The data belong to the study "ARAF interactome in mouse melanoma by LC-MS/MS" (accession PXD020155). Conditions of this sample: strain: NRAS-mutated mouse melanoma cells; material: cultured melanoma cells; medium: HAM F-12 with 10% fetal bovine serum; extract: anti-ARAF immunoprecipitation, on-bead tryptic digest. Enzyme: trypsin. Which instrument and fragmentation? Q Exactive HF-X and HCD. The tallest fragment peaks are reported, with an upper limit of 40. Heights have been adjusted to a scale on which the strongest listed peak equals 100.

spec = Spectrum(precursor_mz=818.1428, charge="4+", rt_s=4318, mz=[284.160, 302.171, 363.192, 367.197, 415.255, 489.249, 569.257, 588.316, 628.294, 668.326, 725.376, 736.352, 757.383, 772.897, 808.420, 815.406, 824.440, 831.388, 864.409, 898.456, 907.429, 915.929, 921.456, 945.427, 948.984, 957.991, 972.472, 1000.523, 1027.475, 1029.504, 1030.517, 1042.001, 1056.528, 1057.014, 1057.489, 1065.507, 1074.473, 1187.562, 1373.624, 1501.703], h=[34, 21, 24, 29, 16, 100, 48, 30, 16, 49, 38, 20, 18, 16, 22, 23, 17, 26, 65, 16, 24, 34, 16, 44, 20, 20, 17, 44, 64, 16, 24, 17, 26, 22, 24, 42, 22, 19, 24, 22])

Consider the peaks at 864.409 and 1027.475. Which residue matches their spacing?
With a residue mass of 163.063, tyrosine (Y) matches the gap of 163.066.

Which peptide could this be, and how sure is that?
YSDKELQYIDAISNKQGELENYVSDGYK
Confidence: firm, 99%
Other contenders: -

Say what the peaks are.
367.197 y3
569.257 y5
628.294 b10²⁺
668.326 y6
736.352 b6
831.388 y7
864.409 b7
907.429 y16-NH3²⁺
915.929 y16²⁺
945.427 y8
948.984 b16²⁺
972.472 y17²⁺
1027.475 b8
1042.001 b18²⁺
1065.507 y19²⁺
1074.473 y9
1187.562 y10
1373.624 y12

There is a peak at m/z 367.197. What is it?
Ion y3 is the peak at m/z 367.197: the last 3 residues (GYK), charge 1+.

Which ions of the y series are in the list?
y3, y5, y6, y7, y8, y9, y10, y12, y16, y17 and y19.

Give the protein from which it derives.
BAR/IMD domain-containing adapter protein 2 (Baiap2, Q8BKX1), residues 157 to 184.

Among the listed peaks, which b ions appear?
b6, b7, b8, b10, b16 and b18.